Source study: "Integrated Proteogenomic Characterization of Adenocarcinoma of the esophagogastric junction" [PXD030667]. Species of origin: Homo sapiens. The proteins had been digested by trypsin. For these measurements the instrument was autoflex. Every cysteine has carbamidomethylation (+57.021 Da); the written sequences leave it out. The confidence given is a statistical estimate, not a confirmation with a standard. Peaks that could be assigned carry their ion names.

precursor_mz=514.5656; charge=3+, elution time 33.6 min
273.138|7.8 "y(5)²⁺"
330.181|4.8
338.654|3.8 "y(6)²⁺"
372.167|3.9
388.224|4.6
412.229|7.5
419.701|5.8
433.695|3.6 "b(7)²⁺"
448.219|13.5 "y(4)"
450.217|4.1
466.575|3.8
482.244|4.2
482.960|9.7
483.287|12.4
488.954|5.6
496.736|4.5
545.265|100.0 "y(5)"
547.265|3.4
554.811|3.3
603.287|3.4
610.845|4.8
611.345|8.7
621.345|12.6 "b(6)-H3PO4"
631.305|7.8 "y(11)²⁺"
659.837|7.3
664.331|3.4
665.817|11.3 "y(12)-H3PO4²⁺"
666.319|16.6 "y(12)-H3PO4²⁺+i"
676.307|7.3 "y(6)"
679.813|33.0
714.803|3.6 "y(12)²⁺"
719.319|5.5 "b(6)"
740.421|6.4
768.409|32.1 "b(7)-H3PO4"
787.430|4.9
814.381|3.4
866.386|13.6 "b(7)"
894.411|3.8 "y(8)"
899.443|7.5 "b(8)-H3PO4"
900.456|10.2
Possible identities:
* LS(ph)NRPAFMPSEGR (0.99)
Molecular formula: C62H101N20O22PS
Error: -7.0 ppm
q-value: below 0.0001
From protein: Alpha-actinin-1 (ACTN1, P12814)
Observed mass: 1540.675 Da
Residues whose order the peaks leave open: N3-P5, S10-R13